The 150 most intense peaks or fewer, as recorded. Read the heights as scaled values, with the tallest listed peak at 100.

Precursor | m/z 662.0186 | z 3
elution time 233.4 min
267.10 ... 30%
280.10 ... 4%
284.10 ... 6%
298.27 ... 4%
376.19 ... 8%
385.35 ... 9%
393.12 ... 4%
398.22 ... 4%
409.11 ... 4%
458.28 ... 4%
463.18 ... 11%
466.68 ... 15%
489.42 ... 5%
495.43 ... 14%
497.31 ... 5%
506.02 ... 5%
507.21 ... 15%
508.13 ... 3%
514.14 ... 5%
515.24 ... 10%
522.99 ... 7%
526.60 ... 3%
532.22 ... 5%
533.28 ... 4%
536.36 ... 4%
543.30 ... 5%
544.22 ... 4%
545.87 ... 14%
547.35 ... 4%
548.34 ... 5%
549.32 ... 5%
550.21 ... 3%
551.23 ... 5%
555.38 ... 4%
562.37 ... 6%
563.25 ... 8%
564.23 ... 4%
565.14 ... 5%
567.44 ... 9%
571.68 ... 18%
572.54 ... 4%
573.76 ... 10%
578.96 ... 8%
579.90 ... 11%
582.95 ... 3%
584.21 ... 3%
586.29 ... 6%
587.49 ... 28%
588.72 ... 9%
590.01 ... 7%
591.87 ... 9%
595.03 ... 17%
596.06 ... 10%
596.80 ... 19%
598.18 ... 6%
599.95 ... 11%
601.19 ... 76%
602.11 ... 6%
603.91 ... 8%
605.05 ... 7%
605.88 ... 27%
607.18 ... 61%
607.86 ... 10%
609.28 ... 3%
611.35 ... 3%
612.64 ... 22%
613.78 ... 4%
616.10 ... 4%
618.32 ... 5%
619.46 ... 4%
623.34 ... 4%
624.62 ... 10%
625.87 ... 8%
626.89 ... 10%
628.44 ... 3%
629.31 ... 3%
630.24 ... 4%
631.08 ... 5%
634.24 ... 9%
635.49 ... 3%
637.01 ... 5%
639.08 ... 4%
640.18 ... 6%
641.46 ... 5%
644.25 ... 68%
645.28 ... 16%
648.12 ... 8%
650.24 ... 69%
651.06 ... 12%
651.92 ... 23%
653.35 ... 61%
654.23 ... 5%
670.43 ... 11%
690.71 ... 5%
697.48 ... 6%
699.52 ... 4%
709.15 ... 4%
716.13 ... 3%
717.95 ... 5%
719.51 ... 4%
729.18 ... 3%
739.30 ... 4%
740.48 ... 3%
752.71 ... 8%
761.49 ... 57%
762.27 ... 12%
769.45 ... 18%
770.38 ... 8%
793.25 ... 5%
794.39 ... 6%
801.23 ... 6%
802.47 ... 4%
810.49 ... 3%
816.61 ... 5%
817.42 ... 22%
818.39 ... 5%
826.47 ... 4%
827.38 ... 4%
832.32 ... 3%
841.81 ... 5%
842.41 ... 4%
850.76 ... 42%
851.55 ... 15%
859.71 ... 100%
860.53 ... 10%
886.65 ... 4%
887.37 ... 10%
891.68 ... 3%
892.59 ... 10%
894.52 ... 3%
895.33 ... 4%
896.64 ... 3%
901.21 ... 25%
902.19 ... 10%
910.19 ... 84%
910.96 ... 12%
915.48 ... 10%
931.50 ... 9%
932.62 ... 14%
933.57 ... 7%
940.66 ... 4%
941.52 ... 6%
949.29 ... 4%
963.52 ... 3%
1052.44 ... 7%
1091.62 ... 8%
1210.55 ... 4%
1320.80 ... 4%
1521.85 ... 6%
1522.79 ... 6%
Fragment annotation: y2 at 267.10; y4 at 463.18; b8²⁺ at 545.87; b9-H2O²⁺ at 587.49; b9²⁺ at 596.80; b10-H2O²⁺ at 651.92; b4 at 670.43; b12²⁺ at 761.49; b5 at 769.45; b5 M+1 at 770.38; b14-H2O²⁺ at 850.76; b14²⁺ at 859.71; y8 at 894.52; b15-H2O²⁺ at 901.21; b15²⁺ at 910.19; b6 at 932.62; b6 M+1 at 933.57; y10 at 1052.44; b10 at 1320.80; b12 at 1521.85; b12 M+1 at 1522.79
Hits:
1. [+229.1629]-ELVVVYGTTENSPVTF, probable, 90%
Elemental formula: C88[13C]4H143N18[15N]O29 | Cleavages seen: 9 of 15 | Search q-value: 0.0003 | Peptide ends: one end was not made by the enzyme

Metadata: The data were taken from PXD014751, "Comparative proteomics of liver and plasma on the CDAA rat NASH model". The sample comes from Rattus norvegicus. Sample details: strain: Han Wistar (RjHan:WI); time: 12 weeks on diet; diet: CDAA and CSAA animals mixed in one TMT plex. Enzyme used for proteolysis: trypsin. Instrument = Orbitrap Fusion Lumos; fragmentation = CID. MS2 resolution: low (0.5 m/z tolerance).